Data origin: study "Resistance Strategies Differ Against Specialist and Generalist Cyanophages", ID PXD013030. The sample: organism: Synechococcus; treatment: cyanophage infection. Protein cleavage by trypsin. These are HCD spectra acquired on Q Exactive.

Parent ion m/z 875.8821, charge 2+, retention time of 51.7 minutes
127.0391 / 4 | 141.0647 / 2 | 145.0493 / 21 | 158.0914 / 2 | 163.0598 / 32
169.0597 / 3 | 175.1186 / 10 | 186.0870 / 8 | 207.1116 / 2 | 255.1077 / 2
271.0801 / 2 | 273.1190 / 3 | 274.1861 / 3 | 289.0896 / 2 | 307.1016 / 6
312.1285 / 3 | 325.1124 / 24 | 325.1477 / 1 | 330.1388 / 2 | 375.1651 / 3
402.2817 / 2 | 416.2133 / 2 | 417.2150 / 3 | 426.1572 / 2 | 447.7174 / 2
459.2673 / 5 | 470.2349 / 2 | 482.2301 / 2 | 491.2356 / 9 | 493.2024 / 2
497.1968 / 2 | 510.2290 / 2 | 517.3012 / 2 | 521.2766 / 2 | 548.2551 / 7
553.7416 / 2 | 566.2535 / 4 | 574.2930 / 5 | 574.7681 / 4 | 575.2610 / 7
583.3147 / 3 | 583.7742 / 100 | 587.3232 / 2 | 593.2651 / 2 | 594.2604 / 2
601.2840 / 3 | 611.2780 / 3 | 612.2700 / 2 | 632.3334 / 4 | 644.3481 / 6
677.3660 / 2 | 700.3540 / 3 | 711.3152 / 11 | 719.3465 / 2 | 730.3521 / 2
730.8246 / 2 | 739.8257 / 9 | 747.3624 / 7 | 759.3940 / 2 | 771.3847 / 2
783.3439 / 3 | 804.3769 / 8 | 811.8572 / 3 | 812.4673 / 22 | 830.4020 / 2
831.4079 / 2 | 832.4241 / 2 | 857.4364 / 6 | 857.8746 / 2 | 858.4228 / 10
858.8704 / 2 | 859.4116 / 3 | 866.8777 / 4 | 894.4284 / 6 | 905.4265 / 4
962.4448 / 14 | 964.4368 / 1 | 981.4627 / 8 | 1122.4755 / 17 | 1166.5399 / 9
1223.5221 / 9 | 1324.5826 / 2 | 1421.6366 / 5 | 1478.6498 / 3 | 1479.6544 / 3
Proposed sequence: (cam)-AGSGPTTC(cam)GTC(cam)GGAGQVR (0.75)
Observed mass: 1749.750 Da
Labelled peaks: 175.12 y(1); 274.19 y(2); 459.27 y(4); 587.32 y(6); 644.35 y(7); 804.38 y(8); 905.43 y(9); 962.44 y(10); 1122.48 y(11); 1223.52 y(12); 612.27 y(12)^2; 1324.58 y(13); 1421.64 y(14); 711.32 y(14)^2; 1478.65 y(15); 739.83 y(15)^2; 783.34 y(16)^2; 811.86 y(17)^2; 186.09 b(2); 273.12 b(3); 330.14 b(4); 730.82 y(15)-18^2; 255.11 b(3)-18; 312.13 b(4)-18; 510.23 b(6)-18; 611.28 b(7)-18; 158.09 a(2); 866.88 parent-18^2; 1479.65 y(15) iso1